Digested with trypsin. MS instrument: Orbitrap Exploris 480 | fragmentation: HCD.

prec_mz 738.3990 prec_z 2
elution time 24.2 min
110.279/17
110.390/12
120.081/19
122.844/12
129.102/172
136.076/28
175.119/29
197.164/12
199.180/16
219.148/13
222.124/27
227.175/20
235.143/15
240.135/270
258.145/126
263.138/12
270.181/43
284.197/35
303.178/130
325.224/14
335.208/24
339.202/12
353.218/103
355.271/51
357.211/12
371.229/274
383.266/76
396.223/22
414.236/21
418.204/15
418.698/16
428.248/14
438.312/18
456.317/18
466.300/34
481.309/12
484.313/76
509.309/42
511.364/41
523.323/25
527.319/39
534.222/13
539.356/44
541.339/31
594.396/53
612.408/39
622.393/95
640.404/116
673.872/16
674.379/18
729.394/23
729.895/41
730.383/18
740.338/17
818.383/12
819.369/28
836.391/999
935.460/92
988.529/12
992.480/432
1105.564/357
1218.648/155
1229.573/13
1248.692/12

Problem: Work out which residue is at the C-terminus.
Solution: That is arginine (R).

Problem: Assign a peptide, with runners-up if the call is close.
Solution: EKILGVPSYADAGR (prob. 0.99)

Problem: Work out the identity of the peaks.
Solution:
175.119: y1
303.178: y3
418.204: y4
836.391: y8
418.698: y8++
935.460: y9
992.480: y10
1105.564: y11
1218.648: y12
673.872: y13++
258.145: b2
371.229: b3
484.313: b4
541.339: b5
640.404: b6
818.383: y8-H2O
819.369: y8-NH3
240.135: b2-H2O
353.218: b3-H2O
466.300: b4-H2O
523.323: b5-H2O
622.393: b6-H2O
456.317: a4
612.408: a6
729.394: precursor-H2O++
199.180: internal IL-CO
227.175: internal IL
270.181: internal LGV
284.197: internal ILG
355.271: internal KIL
383.266: internal ILGV
534.222: internal PSYAD
136.076: immonium Y
674.379: y13++ isotope

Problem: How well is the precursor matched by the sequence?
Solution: The error is +3.7 ppm relative to the theoretical m/z of 738.3963.

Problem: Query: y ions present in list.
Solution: y1, y3, y4, y8, y9, y10, y11, y12 and y13.